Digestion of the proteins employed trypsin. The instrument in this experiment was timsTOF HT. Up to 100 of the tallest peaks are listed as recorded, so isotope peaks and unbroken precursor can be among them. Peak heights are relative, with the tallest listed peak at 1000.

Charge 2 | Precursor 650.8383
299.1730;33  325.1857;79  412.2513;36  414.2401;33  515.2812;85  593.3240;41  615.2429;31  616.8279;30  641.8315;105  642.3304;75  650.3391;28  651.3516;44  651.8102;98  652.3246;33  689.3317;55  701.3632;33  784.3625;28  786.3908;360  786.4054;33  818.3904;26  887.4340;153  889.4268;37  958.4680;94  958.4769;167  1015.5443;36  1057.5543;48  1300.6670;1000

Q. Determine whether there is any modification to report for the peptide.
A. Nope.

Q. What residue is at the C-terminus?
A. Arginine (R).

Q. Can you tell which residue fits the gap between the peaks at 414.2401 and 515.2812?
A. The residue matching the gap of 101.0411 is threonine (T), residue mass 101.0477.

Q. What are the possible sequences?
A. {"DKVATPEWQAR": 0.99}

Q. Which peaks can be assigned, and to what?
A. y5 (689.3317); y6 (786.3908); y7 (887.4340); y8 (958.4769); y9 (1057.5543); y10²⁺ (593.3240); b4 (414.2401); b5 (515.2812); b3-H2O (325.1857); precursor-H2O²⁺ (641.8315); precursor (1300.6670); precursor-H2O²⁺+i (642.3304)

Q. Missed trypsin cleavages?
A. Number missed: 1, directly after K2.

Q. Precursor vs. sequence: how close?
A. The error is +3.8 ppm relative to the theoretical m/z of 650.8359.

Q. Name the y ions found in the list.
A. y5, y6, y7, y8, y9 and y10.